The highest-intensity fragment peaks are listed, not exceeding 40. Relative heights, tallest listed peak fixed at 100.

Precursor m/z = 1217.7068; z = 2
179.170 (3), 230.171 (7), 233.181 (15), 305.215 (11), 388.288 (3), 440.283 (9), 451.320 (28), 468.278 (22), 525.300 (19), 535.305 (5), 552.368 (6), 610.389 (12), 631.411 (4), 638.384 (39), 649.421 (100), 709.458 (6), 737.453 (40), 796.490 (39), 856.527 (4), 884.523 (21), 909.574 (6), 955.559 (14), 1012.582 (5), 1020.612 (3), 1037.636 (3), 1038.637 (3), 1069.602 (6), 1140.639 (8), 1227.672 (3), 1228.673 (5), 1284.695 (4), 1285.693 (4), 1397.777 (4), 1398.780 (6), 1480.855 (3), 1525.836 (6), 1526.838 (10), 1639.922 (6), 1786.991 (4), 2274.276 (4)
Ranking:
#1 (tmtpro)-YGLVFAGGASGLQIFPTK(tmtpro): 0.99
Error: +3.0 ppm
Matched intensity: 90%
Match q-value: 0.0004
Protein match: Nuclear pore complex protein Nup214 (NUP214, P35658)
Position in protein: 48-65
Protein's organism: Homo sapiens
Residues the ladder does not order: none
Explained peaks: 451.320 is y1; 552.368 is y2; 649.421 is y3; 796.490 is y4; 909.574 is y5; 1037.636 is y6; 468.278 is b1; 525.300 is b2; 638.384 is b3; 737.453 is b4; 884.523 is b5; 955.559 is b6; 1012.582 is b7; 1069.602 is b8; 1140.639 is b9; 1227.672 is b10; 1284.695 is b11; 1397.777 is b12; 1525.836 is b13; 631.411 is y3-H2O; 1020.612 is y6-NH3; 440.283 is a1; 610.389 is a3; 709.458 is a4; 856.527 is a5; 305.215 is whole tag; 1038.637 is y6 isotope; 1228.673 is b10 isotope; 1285.693 is b11 isotope; 1398.780 is b12 isotope; 1526.838 is b13 isotope

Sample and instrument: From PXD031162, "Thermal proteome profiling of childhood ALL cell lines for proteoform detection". Source species: Homo sapiens. The sample: material: cells; health: childhood B cell precursor acute lymphoblastic leukemia; extract: soluble protein after heat treatment; fraction: 56. The digestion used trypsin. Data were collected with HCD fragmentation on Q Exactive HF.